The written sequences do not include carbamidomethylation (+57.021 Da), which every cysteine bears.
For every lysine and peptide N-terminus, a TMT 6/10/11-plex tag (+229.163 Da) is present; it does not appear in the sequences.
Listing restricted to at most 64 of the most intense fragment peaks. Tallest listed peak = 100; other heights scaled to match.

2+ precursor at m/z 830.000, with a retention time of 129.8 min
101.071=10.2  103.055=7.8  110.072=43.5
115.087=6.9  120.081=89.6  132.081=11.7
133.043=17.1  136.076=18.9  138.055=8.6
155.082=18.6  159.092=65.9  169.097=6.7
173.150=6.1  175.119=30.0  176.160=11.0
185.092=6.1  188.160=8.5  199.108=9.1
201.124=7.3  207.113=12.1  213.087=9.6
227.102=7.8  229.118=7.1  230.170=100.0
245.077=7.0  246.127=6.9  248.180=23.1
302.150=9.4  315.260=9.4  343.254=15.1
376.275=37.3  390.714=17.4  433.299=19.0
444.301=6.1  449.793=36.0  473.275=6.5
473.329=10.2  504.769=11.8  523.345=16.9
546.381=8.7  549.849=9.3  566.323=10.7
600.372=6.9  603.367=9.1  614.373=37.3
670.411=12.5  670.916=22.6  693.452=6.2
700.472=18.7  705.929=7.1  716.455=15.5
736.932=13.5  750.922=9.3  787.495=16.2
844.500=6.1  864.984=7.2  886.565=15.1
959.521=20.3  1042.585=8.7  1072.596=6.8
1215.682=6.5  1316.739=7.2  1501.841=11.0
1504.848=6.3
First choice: LTTAVEDIISLVR (90%)
Elemental formula: C71[13C]4H132N17[15N]O23; Theoretical neutral mass: 1657.9817 Da; Explained intensity: 22%; Cleavages seen: 6 of 12; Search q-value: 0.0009; Precursor neutral mass: 1657.985 Da; Residues whose order the peaks leave open: T3-E6, I9-V12
Peak assignments: 175.12 y1 | 230.17 whole tag | 315.26 a1 | 343.25 b1 | 444.30 b2 | 700.47 y6 | 844.50 b6 | 959.52 b7 | 1072.60 b8 | 1215.68 y11 | 1316.74 y12

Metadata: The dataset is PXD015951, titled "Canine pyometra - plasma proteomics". The sample material stems from Canis lupus familiaris. Digestion protease: trypsin. The spectra were recorded on Q Exactive Plus.